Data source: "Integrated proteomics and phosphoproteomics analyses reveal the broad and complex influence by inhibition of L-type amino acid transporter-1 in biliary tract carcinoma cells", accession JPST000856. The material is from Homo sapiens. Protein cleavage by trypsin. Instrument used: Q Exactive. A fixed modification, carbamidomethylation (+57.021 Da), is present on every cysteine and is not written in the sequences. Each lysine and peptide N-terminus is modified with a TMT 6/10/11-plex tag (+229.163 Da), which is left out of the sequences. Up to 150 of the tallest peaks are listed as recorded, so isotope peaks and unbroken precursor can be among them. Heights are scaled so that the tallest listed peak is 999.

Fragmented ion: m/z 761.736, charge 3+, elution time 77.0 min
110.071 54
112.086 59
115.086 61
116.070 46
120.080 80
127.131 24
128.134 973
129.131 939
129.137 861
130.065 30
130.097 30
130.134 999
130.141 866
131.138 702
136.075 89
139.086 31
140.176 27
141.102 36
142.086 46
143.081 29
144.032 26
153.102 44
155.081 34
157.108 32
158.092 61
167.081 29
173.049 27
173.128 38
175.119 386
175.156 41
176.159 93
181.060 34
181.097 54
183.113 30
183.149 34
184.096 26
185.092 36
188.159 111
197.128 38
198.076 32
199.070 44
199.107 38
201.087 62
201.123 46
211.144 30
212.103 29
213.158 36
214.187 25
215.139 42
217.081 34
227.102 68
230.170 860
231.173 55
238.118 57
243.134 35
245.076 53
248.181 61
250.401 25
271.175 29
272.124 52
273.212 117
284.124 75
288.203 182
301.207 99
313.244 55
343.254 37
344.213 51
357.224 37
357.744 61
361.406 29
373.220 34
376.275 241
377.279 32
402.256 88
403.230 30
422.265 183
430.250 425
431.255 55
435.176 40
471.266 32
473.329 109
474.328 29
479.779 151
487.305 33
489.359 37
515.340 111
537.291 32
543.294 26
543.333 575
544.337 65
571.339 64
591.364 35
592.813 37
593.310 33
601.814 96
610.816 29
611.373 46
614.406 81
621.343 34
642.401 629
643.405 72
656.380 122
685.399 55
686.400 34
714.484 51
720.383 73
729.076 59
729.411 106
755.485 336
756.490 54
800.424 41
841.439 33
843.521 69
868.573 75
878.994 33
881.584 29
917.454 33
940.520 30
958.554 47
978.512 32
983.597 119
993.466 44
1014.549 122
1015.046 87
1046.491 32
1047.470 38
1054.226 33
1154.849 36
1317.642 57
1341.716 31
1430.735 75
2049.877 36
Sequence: AELVLIDEDDEKS(ph)LR (confidence 0.99)
Calculated monoisotopic mass: 2282.1813 Da
Share of listed intensity explained: 74%
Cleavages seen: 9 of 14
Neutral mass: 2282.186 Da
Peak annotations: tag reporter (130.134) | tag reporter (128.134) | tag reporter (129.131) | tag reporter (130.141) | tag reporter (129.137) | whole tag (230.170) | tag reporter (131.138) | b(4) (642.401) | b(3) (543.333) | b(2) (430.250) | y(1) (175.119) | b(5) (755.485) | y(5)-H3PO4++ (422.265) | y(2) (288.203) | y(6)-H3PO4++ (479.779) | b(7) (983.597) | a(1) (273.212) | a(3) (515.340) | parent-H3PO4+++ isotope (729.411) | b(1) (301.207) | y(8)-H3PO4++ (601.814) | a(2) (402.256) | a(4) (614.406) | b(6) (868.573) | y(10)-H3PO4 (1430.735) | b(4) isotope (643.405) | y(5)-H3PO4 (843.521) | b(3) isotope (544.337) | y(4)-H3PO4++ (357.744) | y(1)-NH3 (158.092) | parent-H3PO4+++ (729.076) | imm(R-NH3) (112.086) | y(9)-H3PO4 (1317.642) | b(2) isotope (431.255) | whole tag isotope (231.173) | b(5) isotope (756.490) | int(DE) (245.076) | y(4)-H3PO4 (714.484) | y(6)-H3PO4 (958.554) | int(EL-CO) (215.139) | y(3)-H3PO4 (357.224) | int(LV) (213.158) | int(EL) (243.134) | int(DE-CO) (217.081) | int(EK) (487.305) | y(7)-H3PO4++ (537.291) | y(1)-H2O (157.108) | y(2)-NH3 (271.175) | tag reporter (127.131)